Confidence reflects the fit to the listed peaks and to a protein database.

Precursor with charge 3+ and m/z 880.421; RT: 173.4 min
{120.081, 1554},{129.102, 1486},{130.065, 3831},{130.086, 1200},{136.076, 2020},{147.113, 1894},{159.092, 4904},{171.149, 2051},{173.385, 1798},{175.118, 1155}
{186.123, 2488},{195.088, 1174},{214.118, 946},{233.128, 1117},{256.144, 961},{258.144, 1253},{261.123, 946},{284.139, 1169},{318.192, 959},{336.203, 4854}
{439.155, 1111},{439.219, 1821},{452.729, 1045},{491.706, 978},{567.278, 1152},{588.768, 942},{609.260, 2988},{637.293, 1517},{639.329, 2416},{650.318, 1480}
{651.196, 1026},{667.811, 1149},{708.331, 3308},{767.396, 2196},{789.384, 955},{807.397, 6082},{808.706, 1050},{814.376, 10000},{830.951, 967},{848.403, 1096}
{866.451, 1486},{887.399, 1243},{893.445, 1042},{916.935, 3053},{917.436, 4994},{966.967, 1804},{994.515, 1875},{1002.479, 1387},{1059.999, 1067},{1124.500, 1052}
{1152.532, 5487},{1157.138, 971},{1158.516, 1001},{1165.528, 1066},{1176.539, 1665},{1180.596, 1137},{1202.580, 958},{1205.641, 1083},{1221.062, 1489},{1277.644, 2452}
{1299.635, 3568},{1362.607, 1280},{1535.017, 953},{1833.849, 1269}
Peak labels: nothing assigned
Best candidate: unknown
Neutral mass: 2638.241 Da

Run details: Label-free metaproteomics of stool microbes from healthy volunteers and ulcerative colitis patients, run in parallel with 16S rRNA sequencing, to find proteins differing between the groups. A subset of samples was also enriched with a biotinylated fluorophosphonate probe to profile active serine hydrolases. Conditions of this sample: organism: human gut microbiota; material: fecal microbes (stool). Proteolytic enzyme: trypsin. The measurements used Orbitrap Fusion as the mass spectrometer and HCD for fragmentation.